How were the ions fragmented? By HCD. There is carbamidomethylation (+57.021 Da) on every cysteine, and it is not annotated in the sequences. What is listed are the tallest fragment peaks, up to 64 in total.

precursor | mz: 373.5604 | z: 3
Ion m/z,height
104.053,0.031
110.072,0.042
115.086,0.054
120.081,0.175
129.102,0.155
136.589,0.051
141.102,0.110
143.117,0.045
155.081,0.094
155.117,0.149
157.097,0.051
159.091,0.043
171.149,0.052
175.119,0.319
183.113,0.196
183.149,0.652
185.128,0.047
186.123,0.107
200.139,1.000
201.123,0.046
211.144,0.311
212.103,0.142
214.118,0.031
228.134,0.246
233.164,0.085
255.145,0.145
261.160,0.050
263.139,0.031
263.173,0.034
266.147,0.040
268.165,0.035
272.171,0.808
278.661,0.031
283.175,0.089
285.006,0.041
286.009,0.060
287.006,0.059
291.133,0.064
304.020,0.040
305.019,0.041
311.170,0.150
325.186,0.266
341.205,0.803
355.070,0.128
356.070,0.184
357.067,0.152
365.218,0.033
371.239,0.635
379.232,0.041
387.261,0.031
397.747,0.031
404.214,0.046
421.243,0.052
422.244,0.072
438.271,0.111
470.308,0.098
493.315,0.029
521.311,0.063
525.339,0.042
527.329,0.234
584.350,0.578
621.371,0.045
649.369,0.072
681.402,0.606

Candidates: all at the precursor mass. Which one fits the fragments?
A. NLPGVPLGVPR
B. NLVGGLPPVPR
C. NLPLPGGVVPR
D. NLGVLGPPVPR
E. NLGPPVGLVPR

It's C: NLPLPGGVVPR.

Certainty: 99%
Assigned peaks: {"y(1) +R": 175.119, "y(2) +P": 272.171, "y(2)++": 136.589, "y(3) +V": 371.239, "y(3)++": 186.123, "y(4) +V": 470.308, "y(5) +G": 527.329, "y(6) +G": 584.350, "y(7) +P": 681.402, "y(7)++": 341.205, "y(8)++ +L": 397.747, "b(2) +NL": 228.134, "b(3) +P": 325.186, "b(4) +L": 438.271, "b(7) +PGG": 649.369, "y(2)-NH3": 255.145, "b(4)-NH3": 421.243, "a(2)": 200.139, "a(7)": 621.371, "internal GV-CO": 129.102, "internal PG": 155.081, "internal GV": 157.097, "internal LP-CO": 183.149, "internal LP": 211.144, "internal PGG": 212.103, "internal GGV": 214.118, "internal LPG": 268.165, "internal PGGV": 311.170, "internal PLPG": 365.218, "internal PLPGGV": 521.311}